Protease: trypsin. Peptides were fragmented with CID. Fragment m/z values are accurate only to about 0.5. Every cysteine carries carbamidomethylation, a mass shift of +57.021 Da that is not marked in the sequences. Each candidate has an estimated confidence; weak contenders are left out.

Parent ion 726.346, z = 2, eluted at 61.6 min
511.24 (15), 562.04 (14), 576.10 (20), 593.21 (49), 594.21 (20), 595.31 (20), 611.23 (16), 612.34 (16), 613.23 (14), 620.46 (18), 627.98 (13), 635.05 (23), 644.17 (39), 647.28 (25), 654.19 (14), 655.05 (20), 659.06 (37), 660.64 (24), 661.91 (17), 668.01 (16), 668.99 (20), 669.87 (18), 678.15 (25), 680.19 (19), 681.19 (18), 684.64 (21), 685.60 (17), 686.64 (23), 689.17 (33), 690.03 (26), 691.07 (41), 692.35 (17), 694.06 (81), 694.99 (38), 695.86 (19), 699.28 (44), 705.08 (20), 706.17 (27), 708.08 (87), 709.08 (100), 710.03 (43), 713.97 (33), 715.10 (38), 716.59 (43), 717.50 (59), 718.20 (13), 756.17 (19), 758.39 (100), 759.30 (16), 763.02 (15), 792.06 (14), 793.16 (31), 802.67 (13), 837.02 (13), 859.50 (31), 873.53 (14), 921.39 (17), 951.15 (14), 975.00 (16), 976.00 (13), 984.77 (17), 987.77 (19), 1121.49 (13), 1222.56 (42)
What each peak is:
- 659.06: y(6)+
- 758.39: y(7)+
- 694.06: b(6)+
- 793.16: b(7)+
- 921.39: b(8)+
- 1121.49: b(10)+
- 1222.56: b(11)+
- 717.50: precursor-H2O++
- 694.99: b(6)+ M+1
- 759.30: y(7)+ M+1
What it could be:
#1 YDVCGVVQTVTPN - probable, 95%
Molecular formula: C62H98N16O22S
Intensity explained: 25%
Cleavages seen: 5 of 12
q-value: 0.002
Order taken from the database: Y1-V6, T9-V10, P12-N13